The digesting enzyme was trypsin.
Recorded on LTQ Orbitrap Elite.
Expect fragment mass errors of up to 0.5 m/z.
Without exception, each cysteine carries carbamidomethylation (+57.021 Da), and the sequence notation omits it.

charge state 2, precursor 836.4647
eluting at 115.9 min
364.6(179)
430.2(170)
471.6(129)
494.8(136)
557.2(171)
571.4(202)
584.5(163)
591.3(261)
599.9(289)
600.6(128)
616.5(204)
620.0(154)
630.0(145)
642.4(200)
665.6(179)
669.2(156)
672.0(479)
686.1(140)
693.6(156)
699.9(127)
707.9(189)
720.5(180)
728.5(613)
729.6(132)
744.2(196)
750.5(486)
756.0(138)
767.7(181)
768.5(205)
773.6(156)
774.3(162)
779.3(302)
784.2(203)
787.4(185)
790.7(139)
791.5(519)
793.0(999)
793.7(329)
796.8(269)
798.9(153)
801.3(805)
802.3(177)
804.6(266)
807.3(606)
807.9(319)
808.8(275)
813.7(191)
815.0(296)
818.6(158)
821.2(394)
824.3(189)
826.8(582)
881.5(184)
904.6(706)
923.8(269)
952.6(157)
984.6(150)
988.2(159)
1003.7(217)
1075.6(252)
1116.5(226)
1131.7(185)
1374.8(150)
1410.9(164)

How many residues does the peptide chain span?
15 residues in total.

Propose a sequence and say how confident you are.
AILDQQVLAEELTTK (99%)

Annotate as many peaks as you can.
y5 591.3 | y6 720.5 | b7-18 750.5 | b7 768.5 | y7 791.5 | y14^2 801.3 | b8 881.5 | y8 904.6 | b9 952.6 | y9 1003.7 | y10 1131.7 | y12 1374.8